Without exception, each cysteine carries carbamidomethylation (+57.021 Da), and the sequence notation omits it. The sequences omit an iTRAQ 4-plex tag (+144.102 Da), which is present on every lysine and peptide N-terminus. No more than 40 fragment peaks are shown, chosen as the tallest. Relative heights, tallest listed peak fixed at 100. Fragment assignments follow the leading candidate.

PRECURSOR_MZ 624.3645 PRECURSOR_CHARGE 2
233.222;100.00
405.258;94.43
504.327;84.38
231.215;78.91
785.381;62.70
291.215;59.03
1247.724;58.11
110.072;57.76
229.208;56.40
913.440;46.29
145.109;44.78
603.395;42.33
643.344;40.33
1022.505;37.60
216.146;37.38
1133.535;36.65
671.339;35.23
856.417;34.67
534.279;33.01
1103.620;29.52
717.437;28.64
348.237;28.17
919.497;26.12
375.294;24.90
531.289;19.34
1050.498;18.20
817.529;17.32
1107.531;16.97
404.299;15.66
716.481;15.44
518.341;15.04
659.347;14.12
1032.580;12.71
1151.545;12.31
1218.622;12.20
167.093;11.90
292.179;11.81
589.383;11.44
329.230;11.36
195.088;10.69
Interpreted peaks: 291.215: y1, 404.299: y2, 518.341: y3, 589.383: y4, 717.437: y6, 919.497: y8, 1032.580: y9, 216.146: b1, 329.230: b2, 531.289: b4, 659.347: b6, 1247.724: parent, 145.109: whole tag
Ranked matches:
  AISDGAANIK (0.99)
Modifications: only the fixed ones
Elemental formula: C48[13C]6H94N14[15N]2O17
Error: +1.6 ppm
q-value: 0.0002
From protein: Chaperone protein ClpB (clpB, A0AB74EGG2)
Position in protein: 467-476
Organism: Neisseria gonorrhoeae
Residues the ladder does not order: S3-D4, G5-A6
Probably mixed in: FQGGHNAGHTLVVGGK [z=3] - 348.237: y2, 405.258: y3, 504.327: y4, 534.279: b4, 603.395: y5, 671.339: b5, 716.481: y6, 785.381: b6, 817.529: y7, 856.417: b7, 913.440: b8, 1050.498: b9, 1151.545: b10

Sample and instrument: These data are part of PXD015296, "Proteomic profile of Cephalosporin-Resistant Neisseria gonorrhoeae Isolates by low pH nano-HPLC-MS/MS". The sample was obtained from Neisseria gonorrhoeae. Experimental condition: material: cells; medium: GC agar; time: 20 h growth; extract: whole-cell lysate, tryptic peptides; itraq channels: reference strain ATCC 49226 (114) and three cephalosporin-resistant clinical isolates (115, 116, 117). Digestion enzyme: trypsin. Instrument used: Q Exactive.